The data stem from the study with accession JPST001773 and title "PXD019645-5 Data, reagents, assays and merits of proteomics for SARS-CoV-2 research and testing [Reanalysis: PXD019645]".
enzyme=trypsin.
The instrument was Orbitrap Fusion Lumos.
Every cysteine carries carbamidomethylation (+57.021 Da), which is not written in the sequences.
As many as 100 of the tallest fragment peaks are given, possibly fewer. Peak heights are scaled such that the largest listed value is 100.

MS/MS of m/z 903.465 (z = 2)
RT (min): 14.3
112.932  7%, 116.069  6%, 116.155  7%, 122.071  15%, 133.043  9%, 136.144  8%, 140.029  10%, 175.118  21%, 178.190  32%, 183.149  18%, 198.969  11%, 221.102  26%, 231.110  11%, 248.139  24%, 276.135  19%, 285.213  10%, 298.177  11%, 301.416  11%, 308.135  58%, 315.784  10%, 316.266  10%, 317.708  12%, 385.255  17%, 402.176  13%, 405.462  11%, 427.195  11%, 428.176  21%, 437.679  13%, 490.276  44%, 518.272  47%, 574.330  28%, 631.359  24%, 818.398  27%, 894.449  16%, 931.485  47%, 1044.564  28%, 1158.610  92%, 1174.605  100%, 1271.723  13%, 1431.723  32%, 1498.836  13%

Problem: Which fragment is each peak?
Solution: 175.118: y1; 574.330: y5; 818.398: y7; 931.485: y8; 1044.564: y9; 1158.610: y10; 1431.723: y12; 276.135: b2; 248.139: a2; 894.449: prec-H2O^2+; 133.043: Imm-C(cam)

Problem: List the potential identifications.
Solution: QFVCINILEDTQAVR
Posterior probability: 0.99
Lower-ranked matches: nothing close

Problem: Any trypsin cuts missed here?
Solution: Zero.